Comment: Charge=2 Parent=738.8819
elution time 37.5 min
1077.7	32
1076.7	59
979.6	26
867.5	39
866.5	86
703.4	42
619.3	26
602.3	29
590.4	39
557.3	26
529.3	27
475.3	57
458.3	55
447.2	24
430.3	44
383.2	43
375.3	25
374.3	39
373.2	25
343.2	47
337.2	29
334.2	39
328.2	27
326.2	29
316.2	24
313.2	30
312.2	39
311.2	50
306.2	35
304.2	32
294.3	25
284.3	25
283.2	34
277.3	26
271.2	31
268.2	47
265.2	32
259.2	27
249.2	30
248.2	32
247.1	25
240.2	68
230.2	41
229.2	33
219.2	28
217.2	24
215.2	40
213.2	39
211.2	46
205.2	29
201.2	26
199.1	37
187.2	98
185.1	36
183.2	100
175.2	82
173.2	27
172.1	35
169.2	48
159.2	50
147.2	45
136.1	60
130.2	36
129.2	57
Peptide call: EGVDPIYLDNLTK
Match probability: 0.99
Mods: none
Chemical formula: C66H105N15O23
Bonds covered: 9 of 12
Protein match: Trifunctional enzyme subunit alpha, mitochondrial (410325, A0A7M7R7K7)
Taxon: Apis mellifera
Residues the ladder does not order: E1-G2, V3-D4, N10-L11
Assignments: {"147.2": "y1", "248.2": "y2", "475.3": "y4", "590.4": "y5", "703.4": "y6", "866.5": "y7", "979.6": "y8", "1076.7": "y9", "187.2": "b2", "129.2": "y1-H2O", "268.2": "b3-H2O", "383.2": "b4-H2O", "159.2": "a2", "373.2": "a4", "136.1": "imm Y", "867.5": "y7 isotope", "1077.7": "y9 isotope"}

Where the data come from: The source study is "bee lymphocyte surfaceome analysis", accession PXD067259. Biological source: Apis mellifera. Recorded for this sample: material: hemocytes; extract: cell-surface tryptic shaving peptides. Digestion enzyme: trypsin. Fragmentation: HCD; instrument: Orbitrap Exploris 240. Fragment m/z values are accurate only to about 0.5.